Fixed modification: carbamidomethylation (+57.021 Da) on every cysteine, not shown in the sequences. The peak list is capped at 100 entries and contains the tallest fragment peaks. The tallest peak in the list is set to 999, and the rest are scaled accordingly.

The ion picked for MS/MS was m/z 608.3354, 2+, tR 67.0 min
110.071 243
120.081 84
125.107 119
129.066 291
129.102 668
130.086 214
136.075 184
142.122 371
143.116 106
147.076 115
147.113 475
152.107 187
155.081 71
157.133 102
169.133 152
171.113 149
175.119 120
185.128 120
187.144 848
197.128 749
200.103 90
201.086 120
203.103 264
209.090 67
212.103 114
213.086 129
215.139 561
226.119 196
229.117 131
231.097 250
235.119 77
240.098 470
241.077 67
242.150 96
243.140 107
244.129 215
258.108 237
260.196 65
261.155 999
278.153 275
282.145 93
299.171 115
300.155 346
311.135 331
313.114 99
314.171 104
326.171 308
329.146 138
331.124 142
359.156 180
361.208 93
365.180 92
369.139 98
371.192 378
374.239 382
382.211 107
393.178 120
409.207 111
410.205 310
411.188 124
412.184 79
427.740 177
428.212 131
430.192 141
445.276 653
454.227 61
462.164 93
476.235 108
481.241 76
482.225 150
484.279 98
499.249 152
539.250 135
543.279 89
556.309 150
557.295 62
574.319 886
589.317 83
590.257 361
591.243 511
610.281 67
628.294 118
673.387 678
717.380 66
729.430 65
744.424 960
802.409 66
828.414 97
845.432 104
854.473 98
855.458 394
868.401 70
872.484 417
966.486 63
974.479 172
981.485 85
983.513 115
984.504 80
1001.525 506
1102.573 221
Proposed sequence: LTEQAVEAINK
Estimated probability: 0.99
Calculated mass: 1214.6507 Da | Precursor mass error: +4.6 ppm | Explained intensity: 68% | Cleavages seen: 10 of 10 | From protein: Serine/threonine-protein phosphatase CPPED1 (Cpped1, Q8BFS6) | Taxon: Mus musculus | Observed mass: 1214.656 Da | Order not fixed by the main ion series: none
Ions assigned: 261.16: y(2), 744.42: y(7), 574.32: y(5), 187.14: a(2), 197.13: b(2)-H2O, 673.39: y(6), 129.10: y(1)-H2O, 445.28: y(4), 215.14: b(2), 1001.53: y(9), 147.11: y(1), 240.10: internal EQ-H2O, 872.48: y(8), 855.46: y(8)-NH3, 374.24: y(3), 371.19: internal AVEA, 300.16: internal AVE, 311.14: internal EQA-H2O, 326.17: b(3)-H2O, 203.10: internal TE-CO, 231.10: internal TE, 258.11: internal EQ, 1102.57: y(10), 244.13: y(2)-NH3, 130.09: y(1)-NH3, 359.16: internal TEQ, 427.74: y(8)-H2O++, 556.31: y(5)-H2O, 171.11: internal AV, 430.19: internal TEQA, 329.15: internal EQA, 428.21: internal EQAV, 229.12: internal VE, 213.09: internal TE-H2O, 185.13: internal AI, 201.09: internal EA, 983.51: y(9)-H2O, 299.17: internal QAV, 143.12: internal AV-CO, 314.17: internal EAI, 157.13: internal AI-CO, 854.47: y(8)-H2O, 282.15: internal AVE-H2O, 200.10: internal QA, 543.28: b(5), 984.50: y(9)-NH3, 557.30: y(5)-NH3, 454.23: b(4)-H2O

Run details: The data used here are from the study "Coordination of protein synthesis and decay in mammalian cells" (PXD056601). The sample originates from Mus musculus. Enzymatic digestion was performed using trypsin. Instrument: Orbitrap Exploris 480; fragmentation: HCD.